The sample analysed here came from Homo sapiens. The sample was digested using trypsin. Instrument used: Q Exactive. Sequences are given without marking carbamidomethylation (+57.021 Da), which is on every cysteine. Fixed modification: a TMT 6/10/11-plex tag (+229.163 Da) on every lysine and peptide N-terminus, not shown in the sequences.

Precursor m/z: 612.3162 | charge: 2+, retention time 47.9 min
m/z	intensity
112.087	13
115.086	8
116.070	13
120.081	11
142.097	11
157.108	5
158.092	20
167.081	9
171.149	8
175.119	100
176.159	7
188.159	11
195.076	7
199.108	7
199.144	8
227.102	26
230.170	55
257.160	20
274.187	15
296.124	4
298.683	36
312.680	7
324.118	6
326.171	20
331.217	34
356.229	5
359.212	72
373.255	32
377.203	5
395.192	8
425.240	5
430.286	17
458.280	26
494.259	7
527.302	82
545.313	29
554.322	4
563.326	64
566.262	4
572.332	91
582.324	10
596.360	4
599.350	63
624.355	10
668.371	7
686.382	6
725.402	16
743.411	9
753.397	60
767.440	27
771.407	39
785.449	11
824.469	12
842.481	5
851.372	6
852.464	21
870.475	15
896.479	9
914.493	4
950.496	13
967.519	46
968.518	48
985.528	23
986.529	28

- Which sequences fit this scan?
  EVS(+79.97)PEVVR, probability 99%

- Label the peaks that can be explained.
  175.119 (y1), 527.302 (b3-H3PO4), 359.212 (b1), 563.326 (parent-H3PO4++), 599.350 (y5), 753.397 (b5-H3PO4), 230.170 (whole tag), 331.217 (a1), 373.255 (y3), 767.440 (y7-H3PO4), 227.102 (int(PE)), 458.280 (b2), 852.464 (b6-H3PO4), 158.092 (y1-NH3), 257.160 (y2-NH3), 326.171 (int(PEV)), 430.286 (a2), 274.187 (y2), 112.087 (R-NH3 immonium), 582.324 (y5-NH3), 624.355 (b4-H3PO4), 171.149 (int(VV-CO)), 199.144 (int(VV)), 668.371 (y6-H3PO4), 199.108 (int(PE-CO)), 851.372 (b5), 157.108 (y1-H2O), 425.240 (int(PEVV)), 356.229 (y3-NH3)